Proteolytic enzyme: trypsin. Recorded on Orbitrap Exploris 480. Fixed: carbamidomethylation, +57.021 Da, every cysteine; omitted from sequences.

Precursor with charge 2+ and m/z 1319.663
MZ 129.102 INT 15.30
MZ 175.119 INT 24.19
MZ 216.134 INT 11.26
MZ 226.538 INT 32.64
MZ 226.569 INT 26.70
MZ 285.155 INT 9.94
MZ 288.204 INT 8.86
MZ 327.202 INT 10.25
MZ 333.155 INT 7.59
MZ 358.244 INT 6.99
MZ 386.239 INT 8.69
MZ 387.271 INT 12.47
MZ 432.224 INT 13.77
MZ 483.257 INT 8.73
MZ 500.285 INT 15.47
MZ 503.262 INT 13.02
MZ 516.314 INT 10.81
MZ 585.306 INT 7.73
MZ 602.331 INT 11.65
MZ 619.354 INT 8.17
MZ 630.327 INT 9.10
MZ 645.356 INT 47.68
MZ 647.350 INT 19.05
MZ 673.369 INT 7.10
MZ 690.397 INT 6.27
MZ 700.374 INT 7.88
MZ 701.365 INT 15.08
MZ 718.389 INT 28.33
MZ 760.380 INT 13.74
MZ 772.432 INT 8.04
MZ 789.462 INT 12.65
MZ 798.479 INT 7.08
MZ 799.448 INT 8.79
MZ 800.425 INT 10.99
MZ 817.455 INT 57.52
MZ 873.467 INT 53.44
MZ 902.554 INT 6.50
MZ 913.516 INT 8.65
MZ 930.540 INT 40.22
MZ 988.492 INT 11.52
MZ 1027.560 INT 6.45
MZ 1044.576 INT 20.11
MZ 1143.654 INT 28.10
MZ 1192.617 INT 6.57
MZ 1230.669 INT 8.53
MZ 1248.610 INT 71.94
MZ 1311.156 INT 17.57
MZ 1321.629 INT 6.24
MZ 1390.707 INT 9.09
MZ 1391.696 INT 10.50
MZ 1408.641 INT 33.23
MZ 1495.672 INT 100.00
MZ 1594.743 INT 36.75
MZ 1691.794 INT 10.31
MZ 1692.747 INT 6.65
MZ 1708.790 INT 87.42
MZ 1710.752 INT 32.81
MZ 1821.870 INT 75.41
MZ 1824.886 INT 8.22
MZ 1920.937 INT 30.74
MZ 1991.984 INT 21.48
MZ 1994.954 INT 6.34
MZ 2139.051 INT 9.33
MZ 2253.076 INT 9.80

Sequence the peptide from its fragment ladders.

The precursor's neutral mass is 2637.311 Da, given m/z 1319.663 and charge 2+.

The y ions, taken from the C-terminus, build up from water plus a proton (19.018):
y1 175.119: +156.101 = R
y2 288.204: +113.085 = L/I
y3 387.271: +99.067 = V
y4 516.314: +129.043 = E
y5 645.356: +129.042 = E
y6 760.380: +115.024 = D
y7 873.467: +113.087 = L/I
y8 988.492: +115.025 = D
y10 1248.610: +260.118 = a gap, perhaps L/I + M(+15.99), or P + Y
y11 1408.641: +160.031 = C(+57.02)
y12 1495.672: +87.031 = S
y13 1594.743: +99.071 = V
y14 1708.790: +114.047 = N
y15 1821.870: +113.080 = L/I
y16 1920.937: +99.067 = V
y17 1991.984: +71.047 = A
y18 2139.051: +147.067 = F
y19 2253.076: +114.025 = N
Last y ion to MH+: 385.24 = a gap of unknown composition

b ions: N-terminus first, starting mass one proton (1.007):
b2 216.134: +215.127 = a gap, perhaps K + S
b4 386.239: +170.105 = a gap, perhaps A + V, or G + L/I
b5 500.285: +114.046 = N
b6 647.350: +147.065 = F
b7 718.389: +71.039 = A
b8 817.455: +99.066 = V
b9 930.540: +113.085 = L/I
b10 1044.576: +114.036 = N
b11 1143.654: +99.078 = V
b13 1390.707: +247.053 = a gap, perhaps C(+57.02) + S

What the steps support is <215.127><170.105>NFAVLNVSC<260.118>DLDEEVLR; they leave the rest open. I and L are not distinguished.

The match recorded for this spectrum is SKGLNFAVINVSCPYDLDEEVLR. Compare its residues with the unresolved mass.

SK accounts for the 215.127 gap (calc. 215.127).
GL accounts for the 170.105 gap (calc. 170.106).
PY accounts for the 260.118 gap (calc. 260.116).
Calculated mass 2637.311 Da; observed 2637.311 Da.

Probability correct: 95%
Peaks accounted for: {"175.12": "y1", "216.13": "b2", "285.16": "internal GLN", "288.20": "y2", "327.20": "internal VIN", "333.16": "internal NFA", "358.24": "a4", "386.24": "b4", "387.27": "y3", "432.22": "internal GLNF", "483.26": "b5-17", "500.29": "b5", "516.31": "y4", "619.35": "a6", "630.33": "b6-17", "645.36": "y5", "647.35": "b6", "690.40": "a7", "700.37": "b7-18", "701.37": "b7-17", "718.39": "b7", "760.38": "y6", "789.46": "a8", "799.45": "b8-18", "800.43": "b8-17", "817.46": "b8", "873.47": "y7", "913.52": "b9-17", "930.54": "b9", "988.49": "y8", "1027.56": "b10-17", "1044.58": "b10", "1143.65": "b11", "1248.61": "y10", "1311.16": "p-17^2+", "1390.71": "b13", "1408.64": "y11", "1495.67": "y12", "1594.74": "y13", "1708.79": "y14", "1821.87": "y15", "1920.94": "y16", "1991.98": "y17", "2139.05": "y18", "2253.08": "y19"}